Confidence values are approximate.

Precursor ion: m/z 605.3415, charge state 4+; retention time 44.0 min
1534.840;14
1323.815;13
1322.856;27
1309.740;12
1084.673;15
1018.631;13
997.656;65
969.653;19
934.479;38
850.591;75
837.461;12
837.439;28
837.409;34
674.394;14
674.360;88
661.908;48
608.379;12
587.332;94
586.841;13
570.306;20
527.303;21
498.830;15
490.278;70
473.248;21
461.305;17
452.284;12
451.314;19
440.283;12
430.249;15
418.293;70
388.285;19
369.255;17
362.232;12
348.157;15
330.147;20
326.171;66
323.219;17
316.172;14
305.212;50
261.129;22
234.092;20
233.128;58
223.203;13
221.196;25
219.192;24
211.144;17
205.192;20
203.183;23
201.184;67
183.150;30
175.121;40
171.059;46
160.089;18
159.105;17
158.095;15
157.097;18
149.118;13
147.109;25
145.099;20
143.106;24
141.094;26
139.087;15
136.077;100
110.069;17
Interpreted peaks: 175.121 y1, 369.255 b1^2, 850.591 b2, 997.656 b3, 158.095 y1-17, 969.653 a3, 136.077 immonium Y, 305.212 cleaved tag
Best hit: (itraq8)-K(itraq8)IFSVPYSLEELQTR
Certainty: 0.40
Competing matches: other, probability 0.60

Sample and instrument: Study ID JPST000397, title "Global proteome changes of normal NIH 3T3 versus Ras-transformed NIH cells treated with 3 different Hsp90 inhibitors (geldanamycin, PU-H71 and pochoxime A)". The sample was prepared from Mus musculus. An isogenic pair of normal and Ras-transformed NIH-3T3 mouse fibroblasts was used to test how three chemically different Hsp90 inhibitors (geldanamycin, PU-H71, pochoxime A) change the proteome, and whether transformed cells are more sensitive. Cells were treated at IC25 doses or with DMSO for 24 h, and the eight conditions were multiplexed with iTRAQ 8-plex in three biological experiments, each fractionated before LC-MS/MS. Conditions of this sample: material: cultured fibroblast cells; time: 24 h treatment; medium: DMEM with 10% fetal bovine serum; mixed in run: normal NIH-3T3 and Ras-transformed NIH-3T3 cells treated with vehicle (DMSO), geldanamycin, PU-H71 or pochoxime A. The protein sample was treated with trypsin for digestion. Which instrument? TripleTOF 5600.